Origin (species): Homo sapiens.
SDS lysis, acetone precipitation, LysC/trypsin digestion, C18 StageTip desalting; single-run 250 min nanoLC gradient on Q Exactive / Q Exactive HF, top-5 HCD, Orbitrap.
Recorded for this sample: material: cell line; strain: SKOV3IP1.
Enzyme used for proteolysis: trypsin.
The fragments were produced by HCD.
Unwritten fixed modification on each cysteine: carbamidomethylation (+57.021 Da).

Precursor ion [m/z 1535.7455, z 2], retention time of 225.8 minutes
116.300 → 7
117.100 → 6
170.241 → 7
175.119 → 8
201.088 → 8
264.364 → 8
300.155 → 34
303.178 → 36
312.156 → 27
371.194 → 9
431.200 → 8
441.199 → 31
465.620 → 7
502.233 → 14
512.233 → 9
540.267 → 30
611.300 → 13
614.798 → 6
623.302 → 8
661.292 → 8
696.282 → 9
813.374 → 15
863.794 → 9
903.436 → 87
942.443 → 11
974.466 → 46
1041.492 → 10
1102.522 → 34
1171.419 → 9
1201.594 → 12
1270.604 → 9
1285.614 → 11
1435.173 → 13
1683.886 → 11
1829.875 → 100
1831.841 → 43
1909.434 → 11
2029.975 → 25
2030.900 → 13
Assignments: [(175.119, "y1"), (303.178, "y3"), (903.436, "y9"), (974.466, "y10"), (1102.522, "y11"), (1201.594, "y12"), (1829.875, "y18"), (2029.975, "y20"), (201.088, "b2"), (300.155, "b3"), (431.200, "b4"), (502.233, "b5"), (813.374, "b8"), (1041.492, "b10"), (312.156, "PDV internal"), (441.199, "PDVE internal"), (540.267, "PDVEV internal")]
Top candidate: AEVMAPDVEVSLPSVETDVQAPGSMLDGAR
Posterior probability: 0.90
Mods: none; Formula: C129H212N34O48S2; Explained intensity: 69%; Bond coverage: 13 of 29; Species: Homo sapiens; Observed mass: 3069.476 Da